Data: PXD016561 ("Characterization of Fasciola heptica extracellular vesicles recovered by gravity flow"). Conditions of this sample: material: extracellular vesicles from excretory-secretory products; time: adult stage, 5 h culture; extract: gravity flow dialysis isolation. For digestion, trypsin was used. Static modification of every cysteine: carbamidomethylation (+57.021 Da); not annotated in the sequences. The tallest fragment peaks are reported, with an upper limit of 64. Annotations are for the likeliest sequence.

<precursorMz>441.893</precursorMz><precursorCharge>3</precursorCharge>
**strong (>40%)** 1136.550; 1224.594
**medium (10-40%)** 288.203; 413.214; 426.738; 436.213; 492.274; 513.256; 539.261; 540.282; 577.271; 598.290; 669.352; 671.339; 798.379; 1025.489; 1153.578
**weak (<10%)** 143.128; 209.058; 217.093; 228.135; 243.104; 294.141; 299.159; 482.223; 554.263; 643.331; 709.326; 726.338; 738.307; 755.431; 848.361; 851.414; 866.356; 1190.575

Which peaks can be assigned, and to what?
mz,ion
228.135,internal NI
288.203,y2
413.214,b4
436.213,precursor-NH3+++
513.256,y8++
540.282,y4
798.379,y6
1025.489,y8
1136.550,y9-NH3
1153.578,y9
1224.594,y10

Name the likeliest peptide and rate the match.
VAQNIEEHDLR, almost certain